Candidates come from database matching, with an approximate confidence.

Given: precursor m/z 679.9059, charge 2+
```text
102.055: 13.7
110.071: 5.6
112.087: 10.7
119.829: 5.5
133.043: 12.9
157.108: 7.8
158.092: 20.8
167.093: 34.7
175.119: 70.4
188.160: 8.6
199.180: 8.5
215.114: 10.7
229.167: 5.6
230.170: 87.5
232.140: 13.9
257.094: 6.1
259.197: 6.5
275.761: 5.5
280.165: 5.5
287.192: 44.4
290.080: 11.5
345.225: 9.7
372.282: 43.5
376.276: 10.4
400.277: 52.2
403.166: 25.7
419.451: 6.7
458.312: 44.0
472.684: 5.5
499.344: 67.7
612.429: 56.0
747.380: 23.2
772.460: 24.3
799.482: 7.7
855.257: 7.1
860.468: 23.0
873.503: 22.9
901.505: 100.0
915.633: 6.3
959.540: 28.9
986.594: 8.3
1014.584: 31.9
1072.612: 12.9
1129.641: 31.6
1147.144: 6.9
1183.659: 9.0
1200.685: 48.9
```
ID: [TMT6plex]-GIVLC[Carbamidomethyl]EIIGR
Match probability: 99%
Other contenders: none found
Mods: a TMT 6/10/11-plex tag on the N-terminus and carbamidomethylation on C5
Monoisotopic mass: 1357.7954 Da
Mass error: +1.3 ppm
Backbone bonds with an ion: 9 of 9
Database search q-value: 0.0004
Organism: Homo sapiens
Neutral mass: 1357.797 Da
Residues whose order the peaks leave open: none
Matched peaks:
102.055 imm E
112.087 imm R-NH3
133.043 imm C(cam)
157.108 y1-H2O
158.092 y1-NH3
175.119 y1
215.114 y2-NH3
230.170 cleaved tag
232.140 y2
259.197 a1
287.192 b1
290.080 C[Carbamidomethyl]E internal
345.225 y3
372.282 a2
400.277 b2
403.166 LC[Carbamidomethyl]E internal
458.312 y4
499.344 b3
612.429 b4
747.380 y6
772.460 b5
860.468 y7
873.503 a6
901.505 b6
959.540 y8
986.594 a7
1014.584 b7
1072.612 y9

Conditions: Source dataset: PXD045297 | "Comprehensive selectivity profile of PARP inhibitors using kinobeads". The specimen is from Homo sapiens. The proteins underwent trypsin digestion.